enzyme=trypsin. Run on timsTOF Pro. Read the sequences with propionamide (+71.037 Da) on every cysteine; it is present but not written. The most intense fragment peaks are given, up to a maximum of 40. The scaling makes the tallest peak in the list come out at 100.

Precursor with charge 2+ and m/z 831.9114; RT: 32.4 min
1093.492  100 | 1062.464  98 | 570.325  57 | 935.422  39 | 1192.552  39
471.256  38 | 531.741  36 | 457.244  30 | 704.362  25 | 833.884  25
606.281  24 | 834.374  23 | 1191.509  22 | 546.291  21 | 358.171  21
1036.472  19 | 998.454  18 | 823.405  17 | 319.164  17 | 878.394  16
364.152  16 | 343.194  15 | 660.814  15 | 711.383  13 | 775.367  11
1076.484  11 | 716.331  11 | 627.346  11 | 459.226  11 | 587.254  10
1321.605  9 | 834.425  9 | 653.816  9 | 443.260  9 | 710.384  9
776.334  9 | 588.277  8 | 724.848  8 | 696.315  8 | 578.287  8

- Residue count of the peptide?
  Length: 17 residues.

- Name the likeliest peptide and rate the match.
  ITGAQVGTGCGTLNDGK
Conf.: near certain

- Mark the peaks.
  y3 319.164 | y5 546.291 | y7 704.362 | y8 878.394 | y9 935.422 | y10 1036.472 | y11 1093.492 | y12 1192.552 | y13²⁺ 660.814 | y15²⁺ 724.848 | y16²⁺ 775.367 | b4 343.194 | b5 471.256 | b6 570.325 | b7 627.346 | y12-NH3²⁺ 588.277 | y15-NH3²⁺ 716.331 | b8-H2O 710.384 | a5 443.260 | p-NH3²⁺ 823.405 | int(TGAQ) 358.171

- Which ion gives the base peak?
  m/z 1093.492: y11, the last 11 residues (GTGCGTLNDGK), charge 1+.

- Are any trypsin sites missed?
  Zero missed sites.